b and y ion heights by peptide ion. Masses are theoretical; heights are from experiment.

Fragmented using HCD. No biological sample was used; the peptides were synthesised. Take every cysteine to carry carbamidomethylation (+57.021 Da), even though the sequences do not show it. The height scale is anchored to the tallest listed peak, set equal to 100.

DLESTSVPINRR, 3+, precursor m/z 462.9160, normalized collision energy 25
175.119   1 y1
229.118   14 b2
328.204   4 y5 2+
358.161   2 b3
377.738   2 y6 2+
421.254   5 y7 2+
445.193   1 b4
471.778   11 y8 2+
515.294   55 y9 2+
579.815   100 y10 2+
636.357   1 y11 2+
655.400   2 y5

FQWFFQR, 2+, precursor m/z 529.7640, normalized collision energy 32
175.119   8 y1
276.134   37 b2
299.161   1 y4 2+
303.178   5 y2
392.200   1 y5 2+
450.246   16 y3
456.230   1 y6 2+
462.214   3 b3
597.314   33 y4
609.282   1 b4
783.394   100 y5
911.452   4 y6

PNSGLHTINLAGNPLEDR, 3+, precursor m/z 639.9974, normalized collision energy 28
175.119   12 y1
212.103   19 b2
290.146   8 y2
299.135   5 b3
303.653   8 b6 2+
315.166   51 y5 2+
354.177   24 b7 2+
356.156   2 b4
372.188   10 y6 2+
400.698   2 y7 2+
410.719   10 b8 2+
419.188   9 y3
436.217   5 y8 2+
467.741   72 b9 2+
469.241   4 b5
492.759   3 y9 2+
524.283   52 b10 2+
532.273   11 y4
549.781   2 y10 2+
559.801   23 b11 2+
588.312   10 b12 2+
606.299   10 b6
629.325   100 y5
645.333   17 b13 2+
693.860   2 b14 2+
707.347   8 b7
725.376   6 y13 2+
743.368   18 y6
800.390   92 y7
820.431   10 b8
853.945   14 y16 2+
871.427   50 y8
872.437   18 b17 2+
910.966   17 y17 2+
934.474   15 b9
984.511   10 y9
1047.558   7 b10
1098.554   19 y10
1118.595   4 b11
1175.617   6 b12
1211.638   4 y11
1289.660   6 b13

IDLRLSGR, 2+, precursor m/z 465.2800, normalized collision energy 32
175.119   2 y1
229.118   1 b2
232.140   1 y2
294.682   1 y5 2+
319.172   1 y3
351.224   100 y6 2+
408.738   1 y7 2+
432.257   4 y4
498.303   1 b4
611.388   1 b5
698.420   1 b6
701.442   1 y6
755.441   1 b7
816.469   1 y7

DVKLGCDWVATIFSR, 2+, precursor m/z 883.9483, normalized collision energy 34
175.119   100 y1
215.103   21 b2
262.151   16 y2
343.198   11 b3
409.219   23 y3
456.282   57 b4
513.303   12 b5
522.303   9 y4
623.351   22 y5
694.388   47 y6
776.901   93 y13 2+
788.361   13 b7
793.457   32 y7
826.435   38 y14 2+
979.536   47 y8
1094.563   33 y9
1254.594   26 y10
1311.615   94 y11
1424.699   39 y12

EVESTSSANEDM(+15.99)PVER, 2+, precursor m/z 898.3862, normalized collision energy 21
175.119   21 y1
229.118   15 b2
304.162   30 y2
358.161   26 b3
445.193   11 b4
500.283   100 y4
546.241   15 b5
633.273   11 b6
647.318   22 y5
676.293   9 y12 2+
719.809   22 y13 2+
720.305   23 b7
762.345   33 y6
784.331   49 y14 2+
791.342   9 b8
891.388   33 y7
1005.431   76 y8
1034.427   10 b10
1076.468   48 y9
1149.454   8 b11
1163.500   52 y10
1250.532   61 y11
1296.490   21 b12
1351.579   21 y12
1438.611   30 y13
1492.611   5 b14
1567.654   7 y14

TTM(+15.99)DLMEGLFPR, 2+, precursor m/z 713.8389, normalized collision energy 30
175.119   4 y1
203.103   16 b2
272.172   43 y2
350.138   3 b3
419.240   32 y3
465.165   23 b4
532.324   6 y4
578.249   9 b5
589.346   56 y5
612.791   6 y10 2+
663.315   1 y11 2+
709.290   2 b6
718.388   61 y6
849.429   100 y7
962.513   33 y8
1008.438   1 b9
1077.540   52 y9
1224.575   19 y10
1325.623   1 y11